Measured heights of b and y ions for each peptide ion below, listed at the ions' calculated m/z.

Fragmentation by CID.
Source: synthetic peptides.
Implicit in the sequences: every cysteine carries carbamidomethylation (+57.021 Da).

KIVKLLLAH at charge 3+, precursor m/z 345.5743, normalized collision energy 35
pk 114.061 1 (y2^2)
pk 121.597 1 (b2^2)
pk 156.077 194 (y1)
pk 170.603 3 (y3^2)
pk 171.131 3 (b3^2)
pk 227.114 198 (y2)
pk 227.145 198 (y4^2)
pk 235.178 9 (b4^2)
pk 242.186 7 (b2)
pk 283.687 329 (y5^2)
pk 291.721 42 (b5^2)
pk 340.198 1000 (y3)
pk 341.255 28 (b3)
pk 347.734 20 (y6^2)
pk 348.263 20 (b6^2)
pk 397.268 168 (y7^2)
pk 404.805 5 (b7^2)
pk 453.810 725 (y8^2)
pk 469.350 94 (b4)
pk 566.366 90 (y5)
pk 582.434 10 (b5)
pk 694.461 38 (y6)
pk 695.518 16 (b6)
pk 793.529 1 (y7)

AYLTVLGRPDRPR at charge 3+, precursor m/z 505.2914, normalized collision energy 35
pk 175.119 9 (y1)
pk 214.640 33 (y3^2)
pk 235.108 144 (b2)
pk 272.154 20 (y4^2)
pk 272.172 20 (y2)
pk 320.680 10 (y5^2)
pk 348.192 31 (b3)
pk 398.730 13 (y6^2)
pk 427.241 387 (y7^2)
pk 437.761 8 (b8^2)
pk 449.239 33 (b4)
pk 483.783 173 (y8^2)
pk 533.317 259 (y9^2)
pk 543.300 2 (y4)
pk 548.308 12 (b5)
pk 583.841 438 (y10^2)
pk 621.851 6 (b11^2)
pk 640.353 1000 (y5)
pk 640.383 1000 (y11^2)
pk 661.392 10 (b6)
pk 670.378 8 (b12^2)
pk 718.413 1 (b7)
pk 721.915 60 (y12^2)
pk 796.454 3 (y6)
pk 853.475 8 (y7)
pk 874.515 1 (b8)
pk 966.559 1 (y8)
pk 1086.594 8 (b10)

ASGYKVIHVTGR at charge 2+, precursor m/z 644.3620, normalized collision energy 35
pk 216.098 6 (b3)
pk 232.140 25 (y2)
pk 333.188 215 (y3)
pk 360.208 6 (b7^2)
pk 379.161 121 (b4)
pk 391.238 27 (y7^2)
pk 428.737 36 (b8^2)
pk 432.257 222 (y4)
pk 455.285 169 (y8^2)
pk 478.272 47 (b9^2)
pk 507.256 139 (b5)
pk 536.817 111 (y9^2)
pk 557.306 108 (b11^2)
pk 565.327 203 (y10^2)
pk 569.315 734 (y5)
pk 606.325 412 (b6)
pk 608.844 228 (y11^2)
pk 682.399 1000 (y6)
pk 719.409 222 (b7)
pk 781.468 786 (y7)
pk 856.468 122 (b8)
pk 909.563 229 (y8)
pk 955.536 134 (b9)
pk 1056.584 61 (b10)
pk 1072.626 15 (y9)
pk 1113.605 89 (b11)
pk 1129.648 29 (y10)
pk 1216.680 3 (y11)

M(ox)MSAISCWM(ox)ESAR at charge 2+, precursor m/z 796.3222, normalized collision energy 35
pk 246.156 8 (y2)
pk 279.083 75 (b2)
pk 333.188 48 (y3)
pk 366.115 39 (b3)
pk 398.176 3 (y6^2)
pk 437.152 74 (b4)
pk 462.231 63 (y4)
pk 478.192 5 (y7^2)
pk 521.708 11 (y8^2)
pk 550.236 187 (b5)
pk 578.250 14 (y9^2)
pk 609.266 109 (y5)
pk 613.768 8 (y10^2)
pk 637.268 42 (b6)
pk 657.284 35 (y11^2)
pk 722.805 11 (y12^2)
pk 955.376 207 (y7)
pk 983.378 22 (b8)
pk 1042.408 1000 (y8)
pk 1130.414 34 (b9)
pk 1155.492 213 (y9)
pk 1226.529 127 (y10)
pk 1259.456 36 (b10)
pk 1313.561 157 (y11)
pk 1346.488 33 (b11)
pk 1417.526 25 (b12)
pk 1444.602 34 (y12)

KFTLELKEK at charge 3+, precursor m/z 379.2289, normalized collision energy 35
pk 147.113 63 (y1)
pk 189.113 1 (b3^2)
pk 202.629 6 (y3^2)
pk 245.655 1 (b4^2)
pk 259.171 1000 (y4^2)
pk 276.155 77 (y2)
pk 276.171 77 (b2)
pk 310.176 6 (b5^2)
pk 323.692 16 (y5^2)
pk 366.718 4 (b6^2)
pk 377.218 1 (b3)
pk 380.234 2 (y6^2)
pk 404.250 114 (y3)
pk 430.758 241 (y7^2)
pk 430.766 241 (b7^2)
pk 490.302 68 (b4)
pk 495.287 101 (b8^2)
pk 504.292 886 (y8^2)
pk 517.334 142 (y4)
pk 619.345 145 (b5)
pk 646.377 64 (y5)
pk 732.429 21 (b6)
pk 759.461 58 (y6)
pk 860.509 15 (y7)
pk 860.524 15 (b7)

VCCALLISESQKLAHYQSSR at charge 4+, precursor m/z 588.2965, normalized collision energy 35
pk 175.095 5 (y3^2)
pk 175.119 5 (y1)
pk 239.124 1 (y4^2)
pk 259.793 192 (y6^3)
pk 260.106 192 (b2)
pk 262.151 47 (y2)
pk 320.656 27 (y5^2)
pk 321.167 27 (y8^3)
pk 349.183 31 (y3)
pk 389.186 24 (y6^2)
pk 406.551 10 (y10^3)
pk 420.137 39 (b3)
pk 424.704 19 (y7^2)
pk 435.562 41 (y11^3)
pk 477.242 54 (y4)
pk 481.246 48 (y8^2)
pk 491.174 22 (b4)
pk 507.587 229 (y13^3)
pk 545.281 177 (y14^3)
pk 545.294 177 (y9^2)
pk 582.976 28 (y15^3)
pk 604.258 46 (b5)
pk 609.323 24 (y10^2)
pk 620.671 228 (y16^3)
pk 625.315 19 (b16^3)
pk 640.305 82 (y5)
pk 644.350 440 (y17^3)
pk 652.839 133 (y11^2)
pk 668.001 18 (b17^3)
pk 695.347 26 (b12^2)
pk 697.012 11 (b18^3)
pk 717.342 161 (b6)
pk 717.360 161 (y12^2)
pk 751.037 1000 (y19^3)
pk 751.889 234 (b13^2)
pk 760.876 501 (y13^2)
pk 777.364 32 (y6)
pk 817.418 269 (y14^2)
pk 830.426 42 (b7)
pk 848.401 24 (y7)
pk 855.937 12 (b15^2)
pk 873.960 150 (y15^2)
pk 917.458 1 (b8)
pk 930.502 114 (y16^2)
pk 937.469 2 (b16^2)
pk 961.485 8 (y8)
pk 966.021 16 (y17^2)
pk 1046.036 1 (y18^2)
pk 1046.501 6 (b9)
pk 1089.580 5 (y9)
pk 1133.533 1 (b10)

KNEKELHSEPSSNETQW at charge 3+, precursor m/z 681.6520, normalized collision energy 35
pk 205.097 26 (y1)
pk 243.145 1 (b2)
pk 315.166 25 (b5^2)
pk 333.156 21 (y2)
pk 371.708 4 (b6^2)
pk 372.188 4 (b3)
pk 434.203 9 (y3)
pk 440.238 23 (b7^2)
pk 483.754 8 (b8^2)
pk 500.283 1 (b4)
pk 548.275 39 (b9^2)
pk 563.246 2 (y4)
pk 596.801 5 (b10^2)
pk 629.325 2 (b5)
pk 640.318 15 (b11^2)
pk 651.273 1 (y11^2)
pk 683.833 1 (b12^2)
pk 707.815 2 (y12^2)
pk 740.855 36 (b13^2)
pk 742.409 8 (b6)
pk 764.321 2 (y6)
pk 772.337 1 (y13^2)
pk 805.376 180 (b14^2)
pk 836.384 1 (y14^2)
pk 851.353 1 (y7)
pk 855.900 226 (b15^2)
pk 879.468 2 (b7)
pk 900.905 1 (y15^2)
pk 919.929 1000 (b16^2)
pk 948.406 24 (y8)
pk 957.927 21 (y16^2)
pk 966.500 1 (b8)
pk 1077.448 2 (y9)
pk 1095.543 3 (b9)
pk 1164.480 6 (y10)
pk 1192.596 1 (b10)
pk 1279.628 1 (b11)
pk 1301.539 1 (y11)
pk 1710.793 1 (b15)

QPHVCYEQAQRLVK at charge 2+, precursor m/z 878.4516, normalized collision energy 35
pk 359.265 7 (y3)
pk 363.178 1 (b3)
pk 457.695 4 (b7^2)
pk 462.246 6 (b4)
pk 486.285 6 (y8^2)
pk 515.366 25 (y4)
pk 621.272 5 (b10^2)
pk 622.277 6 (b5)
pk 643.425 46 (y5)
pk 647.832 4 (y10^2)
pk 697.366 20 (y11^2)
pk 699.323 9 (b11^2)
pk 714.462 39 (y6)
pk 755.865 27 (b12^2)
pk 765.896 1000 (y12^2)
pk 785.340 14 (b6)
pk 805.399 240 (b13^2)
pk 814.422 269 (y13^2)
pk 842.521 85 (y7)
pk 914.383 10 (b7)
pk 971.563 22 (y8)
pk 1042.441 4 (b8)
pk 1113.478 4 (b9)
pk 1134.627 9 (y9)
pk 1241.537 7 (b10)
pk 1294.657 46 (y10)
pk 1393.726 17 (y11)
pk 1530.785 16 (y12)

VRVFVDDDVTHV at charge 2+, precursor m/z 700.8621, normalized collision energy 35
pk 255.145 187 (y2)
pk 256.177 27 (b2)
pk 343.161 336 (y6^2)
pk 355.245 21 (b3)
pk 356.193 127 (y3)
pk 416.222 17 (b7^2)
pk 450.209 6 (y8^2)
pk 455.261 233 (y4)
pk 473.735 26 (b8^2)
pk 502.314 24 (b4)
pk 523.269 8 (b9^2)
pk 570.288 1000 (y5)
pk 573.793 77 (b10^2)
pk 601.382 112 (b5)
pk 642.323 931 (b11^2)
pk 651.328 656 (y11^2)
pk 685.315 233 (y6)
pk 716.409 304 (b6)
pk 800.342 41 (y7)
pk 831.436 282 (b7)
pk 899.411 25 (y8)
pk 946.463 462 (b8)
pk 1045.531 330 (b9)
pk 1046.479 170 (y9)
pk 1145.547 45 (y10)
pk 1146.579 521 (b10)

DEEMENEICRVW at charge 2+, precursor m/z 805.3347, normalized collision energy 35
pk 245.077 16 (b2)
pk 304.166 53 (y2)
pk 374.119 46 (b3)
pk 460.267 140 (y3)
pk 505.160 27 (b4)
pk 553.258 2 (y8^2)
pk 618.779 19 (y9^2)
pk 620.297 219 (y4)
pk 634.202 57 (b5)
pk 653.756 707 (b10^2)
pk 683.300 43 (y10^2)
pk 703.290 1000 (b11^2)
pk 733.381 112 (y5)
pk 748.245 34 (b6)
pk 862.424 44 (y6)
pk 877.288 85 (b7)
pk 976.467 94 (y7)
pk 990.372 118 (b8)
pk 1105.510 57 (y8)
pk 1150.403 103 (b9)
pk 1236.550 38 (y9)
pk 1306.504 159 (b10)
pk 1365.593 4 (y10)
pk 1405.572 310 (b11)

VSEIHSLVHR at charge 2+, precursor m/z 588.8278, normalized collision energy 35
pk 175.119 53 (y1)
pk 187.108 16 (b2)
pk 283.650 2 (b5^2)
pk 306.185 2 (y5^2)
pk 312.178 160 (y2)
pk 316.150 110 (b3)
pk 327.166 33 (b6^2)
pk 374.714 210 (y6^2)
pk 383.708 12 (b7^2)
pk 411.246 198 (y3)
pk 429.234 44 (b4)
pk 431.256 269 (y7^2)
pk 495.778 216 (y8^2)
pk 501.772 9 (b9^2)
pk 524.330 191 (y4)
pk 539.294 352 (y9^2)
pk 566.293 307 (b5)
pk 611.362 795 (y5)
pk 653.325 90 (b6)
pk 748.421 1000 (y6)
pk 766.409 78 (b7)
pk 861.505 107 (y7)
pk 865.478 156 (b8)
pk 990.548 49 (y8)
pk 1002.537 174 (b9)
pk 1077.580 11 (y9)

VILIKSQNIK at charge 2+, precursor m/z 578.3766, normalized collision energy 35
pk 213.160 219 (b2)
pk 260.197 64 (y2)
pk 284.215 52 (b5^2)
pk 295.169 11 (y5^2)
pk 326.244 396 (b3)
pk 359.216 142 (y6^2)
pk 374.240 122 (y3)
pk 415.758 133 (y7^2)
pk 439.328 160 (b4)
pk 448.782 185 (b8^2)
pk 472.300 1000 (y8^2)
pk 502.298 90 (y4)
pk 505.324 119 (b9^2)
pk 528.842 274 (y9^2)
pk 567.423 164 (b5)
pk 589.330 469 (y5)
pk 654.455 69 (b6)
pk 717.425 667 (y6)
pk 782.513 44 (b7)
pk 830.509 518 (y7)
pk 896.556 178 (b8)
pk 943.594 450 (y8)
pk 1009.640 218 (b9)
pk 1056.678 7 (y9)